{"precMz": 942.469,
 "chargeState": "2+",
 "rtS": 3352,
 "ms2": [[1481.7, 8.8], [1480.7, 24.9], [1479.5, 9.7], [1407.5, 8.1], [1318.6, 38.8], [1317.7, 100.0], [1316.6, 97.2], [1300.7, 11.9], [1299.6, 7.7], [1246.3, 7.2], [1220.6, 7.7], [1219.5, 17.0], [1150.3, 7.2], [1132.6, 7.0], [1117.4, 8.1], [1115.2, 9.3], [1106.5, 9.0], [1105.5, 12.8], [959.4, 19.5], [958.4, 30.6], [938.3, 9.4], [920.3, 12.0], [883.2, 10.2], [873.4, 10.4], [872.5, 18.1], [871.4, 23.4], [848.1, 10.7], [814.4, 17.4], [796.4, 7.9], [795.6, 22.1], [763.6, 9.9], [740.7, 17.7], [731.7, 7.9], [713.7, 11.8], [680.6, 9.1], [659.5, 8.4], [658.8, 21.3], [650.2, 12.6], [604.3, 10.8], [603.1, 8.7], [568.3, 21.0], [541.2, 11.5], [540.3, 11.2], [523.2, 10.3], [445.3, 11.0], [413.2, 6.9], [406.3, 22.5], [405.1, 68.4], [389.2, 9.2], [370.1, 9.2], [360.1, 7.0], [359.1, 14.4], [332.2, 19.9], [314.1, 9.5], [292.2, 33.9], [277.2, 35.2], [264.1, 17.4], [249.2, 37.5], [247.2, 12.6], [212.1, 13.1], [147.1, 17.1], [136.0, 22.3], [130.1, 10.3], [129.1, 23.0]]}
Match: LYQYPNFSGPNSALANK
Confidence in the match: 0.99
Molecular formula: C86H126N22O26 | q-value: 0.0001 | Precursor neutral mass: 1882.923 Da | Order not shown by the fragments: L1-Y2, P10-A13, A15-N16
Annotated peaks:
y1: 147.1
y3: 332.2
y4: 445.3
y8: 814.4
y9: 871.4
y10: 958.4
y11: 1105.5
y12: 1219.5
y13: 1316.6
y13++: 658.8
b2: 277.2
b3: 405.1
b4: 568.3
y1-H2O: 129.1
y3-H2O: 314.1
y13-NH3: 1299.6
a2: 249.2
Y immonium: 136.0
b3 isotope: 406.3
y10 isotope: 959.4
y11 isotope: 1106.5
y12 isotope: 1220.6
y13 isotope: 1317.7

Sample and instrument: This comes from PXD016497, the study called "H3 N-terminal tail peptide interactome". Source organism: Xenopus laevis. Proteolysis: trypsin. Tandem mass spectra were obtained on Orbitrap Fusion by means of HCD fragmentation. Fragment masses are of low resolution, good to about 0.5 m/z.